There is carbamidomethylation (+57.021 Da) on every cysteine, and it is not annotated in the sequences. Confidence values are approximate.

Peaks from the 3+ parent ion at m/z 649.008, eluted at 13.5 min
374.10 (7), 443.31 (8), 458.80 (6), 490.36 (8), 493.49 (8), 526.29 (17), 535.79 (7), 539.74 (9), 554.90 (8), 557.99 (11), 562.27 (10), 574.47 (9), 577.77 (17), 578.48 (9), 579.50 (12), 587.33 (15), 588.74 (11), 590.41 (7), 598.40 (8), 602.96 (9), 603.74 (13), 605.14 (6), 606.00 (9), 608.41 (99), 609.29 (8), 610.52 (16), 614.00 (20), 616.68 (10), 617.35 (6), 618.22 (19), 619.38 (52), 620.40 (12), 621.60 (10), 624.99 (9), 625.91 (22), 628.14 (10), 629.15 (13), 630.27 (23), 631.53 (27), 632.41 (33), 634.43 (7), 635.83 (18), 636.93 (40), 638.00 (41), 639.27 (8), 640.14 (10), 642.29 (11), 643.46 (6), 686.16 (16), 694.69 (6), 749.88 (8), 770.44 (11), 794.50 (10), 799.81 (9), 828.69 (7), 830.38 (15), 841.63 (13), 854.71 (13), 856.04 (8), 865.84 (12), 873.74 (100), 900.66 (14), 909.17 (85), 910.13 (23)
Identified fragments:
mz,ion
642.29,y5
770.44,y6 +K
841.63,y7 +A
694.69,y12^2+
794.50,y14^2+ +TV
873.74,y16^2+ +SA
909.17,y17^2+ +A
458.80,b9^2+
643.46,y5 M+1
Call: KASATVEQTSTAKQNQPR
ID confidence: 0.99
Mods: none; Chemical formula: C79H137N27O30; Matched intensity: 23%; Bond coverage: 8 of 17; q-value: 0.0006; Stretches of unproven order: S3-A4, T5-V6, E7-T9, S10-T11, Q14-R18

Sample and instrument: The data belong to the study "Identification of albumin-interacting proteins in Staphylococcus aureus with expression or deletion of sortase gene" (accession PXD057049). The biological material was derived from Staphylococcus aureus. Recorded for this sample: genotype: wild type; treatment: albumin bait; extract: albumin pull-down. Peptides were produced with trypsin as the protease. Recorded with CID fragmentation (instrument: LTQ Orbitrap Elite). Fragment masses are of low resolution, good to about 0.5 m/z.